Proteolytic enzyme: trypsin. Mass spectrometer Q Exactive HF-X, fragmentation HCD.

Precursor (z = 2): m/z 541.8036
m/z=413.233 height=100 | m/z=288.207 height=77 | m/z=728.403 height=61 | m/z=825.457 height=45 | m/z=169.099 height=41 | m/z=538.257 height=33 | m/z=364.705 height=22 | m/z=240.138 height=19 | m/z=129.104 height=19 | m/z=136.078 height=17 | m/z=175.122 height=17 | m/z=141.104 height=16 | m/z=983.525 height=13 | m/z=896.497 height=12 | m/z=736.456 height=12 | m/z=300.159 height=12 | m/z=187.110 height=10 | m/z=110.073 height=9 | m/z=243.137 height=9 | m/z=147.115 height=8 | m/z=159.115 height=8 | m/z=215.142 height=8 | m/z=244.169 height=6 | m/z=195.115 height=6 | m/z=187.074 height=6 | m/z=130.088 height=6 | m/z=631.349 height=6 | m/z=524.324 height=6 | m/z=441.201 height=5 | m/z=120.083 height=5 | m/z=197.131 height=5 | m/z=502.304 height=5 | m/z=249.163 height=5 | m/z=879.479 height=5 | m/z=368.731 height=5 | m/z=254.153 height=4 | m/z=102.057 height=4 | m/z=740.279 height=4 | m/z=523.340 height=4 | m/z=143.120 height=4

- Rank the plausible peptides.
    VSAPPEVDIR	0.99

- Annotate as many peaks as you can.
  413.233 = y7++; 288.207 = y2; 728.403 = y6; 825.457 = y7; 169.099 = b2-H2O; 538.257 = int(PPEVD); 364.705 = y6++; 240.138 = b3-H2O; 175.122 = y1; 983.525 = y9; 896.497 = y8; 187.110 = b2; 159.115 = a2; 195.115 = int(PP); 631.349 = y5; 441.201 = int(PEVD); 502.304 = y4; 102.057 = imm E

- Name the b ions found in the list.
  b2.

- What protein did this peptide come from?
  Redox-sensing transcriptional repressor Rex (rex, A0AAW8RCQ6, Carnobacterium divergens), residues 185 to 194.

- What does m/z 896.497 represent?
  m/z 896.497 represents y8, namely the last 8 residues (APPEVDIR), charge 1+.